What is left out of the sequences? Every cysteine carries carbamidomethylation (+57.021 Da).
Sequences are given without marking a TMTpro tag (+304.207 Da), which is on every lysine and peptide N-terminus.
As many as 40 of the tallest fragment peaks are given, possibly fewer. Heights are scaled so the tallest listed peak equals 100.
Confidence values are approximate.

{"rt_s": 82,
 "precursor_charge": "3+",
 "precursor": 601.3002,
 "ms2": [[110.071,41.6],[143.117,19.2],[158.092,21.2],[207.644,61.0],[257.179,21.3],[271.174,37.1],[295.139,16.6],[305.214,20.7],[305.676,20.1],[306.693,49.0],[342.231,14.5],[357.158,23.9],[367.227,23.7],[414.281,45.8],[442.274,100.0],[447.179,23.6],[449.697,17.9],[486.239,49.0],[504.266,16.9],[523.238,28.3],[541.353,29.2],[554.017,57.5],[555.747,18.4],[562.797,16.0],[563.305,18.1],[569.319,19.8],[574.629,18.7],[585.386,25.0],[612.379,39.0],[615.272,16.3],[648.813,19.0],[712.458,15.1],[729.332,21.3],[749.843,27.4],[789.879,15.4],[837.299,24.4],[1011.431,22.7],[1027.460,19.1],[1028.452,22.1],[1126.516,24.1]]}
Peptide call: HVAVTNM(+15.99)NEHSSR (confidence 0.90)
Modified residues: oxidation on M7; Mass error: -4.1 ppm; Backbone bonds with an ion: 5 of 12; Observed mass: 1800.879 Da
Peaks accounted for:
110.071	immonium H
158.092	y1-NH3
271.174	b2^2
305.214	cleaved tag
306.693	b3^2
414.281	a1
442.274	b1
486.239	y4
612.379	b3
729.332	y6
1027.460	y9-CH4SO

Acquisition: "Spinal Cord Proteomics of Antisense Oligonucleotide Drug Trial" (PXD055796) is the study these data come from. The biological material was derived from Homo sapiens. Sample details: run type: fraction series; material: spinal cord tissue; extract: high-pH reversed-phase peptide fraction; fraction: 58. enzyme=trypsin. Run on Orbitrap Astral, fragmented with HCD.